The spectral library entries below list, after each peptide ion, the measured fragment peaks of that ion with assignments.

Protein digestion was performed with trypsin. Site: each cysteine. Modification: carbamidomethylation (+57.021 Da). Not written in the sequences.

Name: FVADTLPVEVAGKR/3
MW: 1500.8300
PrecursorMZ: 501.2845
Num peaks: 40
120.081 84 imm(F)
129.102 3
136.076 6
147.113 3
169.133 12 int(PV-CO)
175.119 12 y1
185.164 12
187.072 6 int(AD)
187.144 10 int(TL-CO)
197.129 8 int(PV)
199.072 4 int(DT-H2O)
199.179 5
201.260 3
210.025 4
213.158 5
215.139 3 int(TL)
217.082 4 int(DT)
219.150 58 a2
225.312 3
247.144 15 b2
270.110 21 int(ADT-H2O)
288.120 31 int(ADT)
302.767 6
355.196 6
360.232 4 y3
373.216 3
383.193 6
425.239 5 int(PVEV)
428.256 27 y8++
431.269 8 y4
462.257 4
484.796 4 y9++
530.341 13 y5
573.333 7
659.385 26 y6
673.368 4
758.441 9 y7
789.413 16
838.486 4 y8-NH3
855.503 100 y8
ID confidence: 99%